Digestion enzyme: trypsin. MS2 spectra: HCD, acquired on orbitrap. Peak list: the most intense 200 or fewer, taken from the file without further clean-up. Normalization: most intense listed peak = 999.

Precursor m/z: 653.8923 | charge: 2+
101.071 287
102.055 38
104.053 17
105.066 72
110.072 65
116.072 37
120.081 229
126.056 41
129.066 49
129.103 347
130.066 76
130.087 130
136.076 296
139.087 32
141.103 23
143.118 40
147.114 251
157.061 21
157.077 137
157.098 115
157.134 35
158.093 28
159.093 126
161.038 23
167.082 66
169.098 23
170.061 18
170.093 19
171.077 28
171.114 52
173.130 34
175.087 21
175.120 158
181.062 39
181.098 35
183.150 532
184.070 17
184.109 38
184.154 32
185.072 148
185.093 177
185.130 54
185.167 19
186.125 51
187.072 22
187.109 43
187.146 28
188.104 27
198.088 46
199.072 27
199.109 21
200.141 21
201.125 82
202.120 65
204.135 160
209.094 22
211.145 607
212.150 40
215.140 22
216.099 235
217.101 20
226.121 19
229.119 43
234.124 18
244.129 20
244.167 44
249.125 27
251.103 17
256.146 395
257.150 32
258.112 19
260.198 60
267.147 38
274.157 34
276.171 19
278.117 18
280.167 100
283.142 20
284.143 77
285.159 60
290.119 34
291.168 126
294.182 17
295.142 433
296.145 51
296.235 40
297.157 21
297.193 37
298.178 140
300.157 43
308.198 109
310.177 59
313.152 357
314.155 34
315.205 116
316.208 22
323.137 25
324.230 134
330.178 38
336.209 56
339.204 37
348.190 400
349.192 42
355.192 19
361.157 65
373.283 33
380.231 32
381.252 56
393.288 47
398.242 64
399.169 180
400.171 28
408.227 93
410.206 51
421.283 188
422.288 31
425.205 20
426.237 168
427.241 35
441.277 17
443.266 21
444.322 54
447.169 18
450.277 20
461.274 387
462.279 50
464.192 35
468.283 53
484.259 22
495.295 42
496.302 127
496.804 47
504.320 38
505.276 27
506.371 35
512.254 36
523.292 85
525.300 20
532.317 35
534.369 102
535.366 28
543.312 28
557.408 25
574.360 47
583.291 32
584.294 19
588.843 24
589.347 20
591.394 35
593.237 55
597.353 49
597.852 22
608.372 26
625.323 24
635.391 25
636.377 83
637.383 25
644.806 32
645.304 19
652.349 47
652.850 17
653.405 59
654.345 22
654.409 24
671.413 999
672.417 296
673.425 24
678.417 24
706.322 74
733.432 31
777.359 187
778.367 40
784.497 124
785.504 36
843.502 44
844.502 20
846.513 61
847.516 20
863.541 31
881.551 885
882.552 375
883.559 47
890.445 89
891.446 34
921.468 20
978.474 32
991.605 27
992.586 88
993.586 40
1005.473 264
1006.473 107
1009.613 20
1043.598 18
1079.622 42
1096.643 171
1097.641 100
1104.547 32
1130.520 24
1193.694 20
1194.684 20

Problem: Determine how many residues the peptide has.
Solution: The peptide is 13 residues long.

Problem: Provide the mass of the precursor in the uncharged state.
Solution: 1305.770 Da; that is (m/z − 1.00728) times 2.

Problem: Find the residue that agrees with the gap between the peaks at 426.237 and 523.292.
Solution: The residue mass of proline (P) is 97.053, which matches the gap of 97.055.

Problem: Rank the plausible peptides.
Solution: LPSQPLPIIGSGK
Confidence: almost certain

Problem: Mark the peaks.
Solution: 101.071 imm(Q), 129.103 y(1)-H2O, 130.087 y(1)-NH3, 143.118 internal IG-CO, 147.114 y(1), 157.098 internal PS-CO, 167.082 internal PS-H2O, 171.114 internal IG, 183.150 a(2), 184.154 a(2) isotope, 185.093 internal PS, 186.125 y(2)-H2O, 187.109 y(2)-NH3, 188.104 internal SQ-CO, 198.088 internal SQ-H2O, 204.135 y(2), 211.145 b(2), 212.150 b(2) isotope, 216.099 internal SQ, 217.101 internal SQ isotope, 226.121 internal QP, 280.167 b(3)-H2O, 291.168 y(3), 295.142 internal PSQ-H2O, 296.145 internal PSQ-H2O isotope, 298.178 b(3), 308.198 internal PLP, 313.152 internal PSQ, 314.155 internal PSQ isotope, 324.230 internal LPI, 330.178 y(4)-H2O, 336.209 y(7)++, 339.204 internal QPL, 348.190 y(4), 349.192 y(4) isotope, 381.252 internal PIIG, 398.242 a(4), 408.227 b(4)-H2O, 410.206 internal PSQP, 421.283 internal PLPI, 422.288 internal PLPI isotope, 426.237 b(4), 427.241 b(4) isotope, 441.277 y(9)++, 443.266 y(5)-H2O, 461.274 y(5), 462.279 y(5) isotope, 468.283 internal PIIGS, 495.295 a(5), 496.302 y(10)-H2O++, 496.804 y(10)-H2O++ isotope, 505.276 b(5)-H2O, 523.292 b(5), 534.369 internal PLPII, 574.360 y(6), 588.843 y(12)-NH3++, 589.347 y(12)-NH3++ isotope, 591.394 internal PLPIIG, 597.353 y(12)++, 597.852 y(12)++ isotope, 636.377 b(6), 637.383 b(6) isotope, 671.413 y(7), 672.417 y(7) isotope, 673.425 y(7) 2nd isotope, 733.432 b(7), 784.497 y(8), 785.504 y(8) isotope, 846.513 b(8), 847.516 b(8) isotope, 863.541 y(9)-H2O, 881.551 y(9), 882.552 y(9) isotope, 883.559 y(9) 2nd isotope, 991.605 y(10)-H2O, 992.586 y(10)-NH3, 993.586 y(10)-NH3 isotope, 1009.613 y(10), 1079.622 y(11)-NH3, 1096.643 y(11), 1097.641 y(11) isotope, 1193.694 y(12)

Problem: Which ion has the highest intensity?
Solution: What appears at m/z 671.413 is y(7), namely the last 7 residues (PIIGSGK), charge 1+.

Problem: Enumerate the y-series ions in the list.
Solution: y1, y2, y3, y4, y5, y6, y7, y8, y9, y10, y11 and y12.